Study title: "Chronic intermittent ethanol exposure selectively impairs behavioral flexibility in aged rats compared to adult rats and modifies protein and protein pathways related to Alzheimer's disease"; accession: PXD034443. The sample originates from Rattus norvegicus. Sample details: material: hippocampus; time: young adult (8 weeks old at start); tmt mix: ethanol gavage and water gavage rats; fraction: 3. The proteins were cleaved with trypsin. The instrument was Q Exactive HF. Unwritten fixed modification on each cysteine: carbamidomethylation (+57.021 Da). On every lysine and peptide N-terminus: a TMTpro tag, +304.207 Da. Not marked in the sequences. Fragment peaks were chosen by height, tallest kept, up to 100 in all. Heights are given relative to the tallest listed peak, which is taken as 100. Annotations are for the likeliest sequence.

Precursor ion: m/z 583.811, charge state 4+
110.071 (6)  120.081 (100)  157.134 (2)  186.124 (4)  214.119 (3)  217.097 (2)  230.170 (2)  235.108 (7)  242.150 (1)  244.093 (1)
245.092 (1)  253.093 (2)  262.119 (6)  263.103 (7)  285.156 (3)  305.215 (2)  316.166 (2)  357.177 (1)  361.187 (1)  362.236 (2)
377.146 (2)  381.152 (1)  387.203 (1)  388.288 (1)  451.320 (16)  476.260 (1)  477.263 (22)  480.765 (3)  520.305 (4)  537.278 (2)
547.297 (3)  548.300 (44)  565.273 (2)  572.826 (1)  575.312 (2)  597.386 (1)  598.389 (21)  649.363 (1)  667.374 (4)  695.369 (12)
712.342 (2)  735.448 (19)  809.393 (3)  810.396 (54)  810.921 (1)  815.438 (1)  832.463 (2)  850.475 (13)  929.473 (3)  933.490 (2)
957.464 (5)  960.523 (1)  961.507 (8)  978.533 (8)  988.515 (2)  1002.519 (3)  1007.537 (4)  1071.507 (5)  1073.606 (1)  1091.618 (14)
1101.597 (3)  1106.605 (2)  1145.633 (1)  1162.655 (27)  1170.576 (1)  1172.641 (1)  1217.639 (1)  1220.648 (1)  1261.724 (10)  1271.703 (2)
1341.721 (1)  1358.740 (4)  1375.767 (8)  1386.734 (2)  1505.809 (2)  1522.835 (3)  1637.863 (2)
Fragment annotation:
120.08: imm(F)
810.40: b5
548.30: b3
1162.66: y7
477.26: b2
598.39: y2
735.45: y3
451.32: y1
1091.62: y6
850.48: y4
695.37: b4
1261.72: y8
1375.77: y9
978.53: y5
961.51: y5-NH3
263.10: internal-FD
235.11: internal-FD-CO
110.07: imm(H)
262.12: internal-FN
957.46: b6
1071.51: b7
520.31: a3
1358.74: y9-NH3
186.12: internal-NV-CO
667.37: a4
214.12: internal-NV
480.77: y5-H2O++
1522.84: y10
285.16: internal-NVA
929.47: a6
305.22: intact tag
377.15: internal-DFN
1505.81: y10-NH3
253.09: internal-DH
362.24: b1
832.46: y4-H2O
1637.86: y11
244.09: internal-QD
810.92: y11-NH3++
361.19: internal-FNV
1145.63: y7-NH3
357.18: internal-LQD
381.15: internal-QDH
1170.58: b8
960.52: y5-H2O
1073.61: y6-H2O
242.15: internal-LQ
572.83: y7-H2O++
Call: GDAFDFNVALQDHFK
Confidence: 99%
Runners-up: none
Mods: only the fixed ones; Molecular formula: C95[13C]14H160N22[15N]4O30; Intensity explained: 89%; Taxon: Rattus norvegicus; Precursor neutral mass: 2331.215 Da; Residues whose order the peaks leave open: none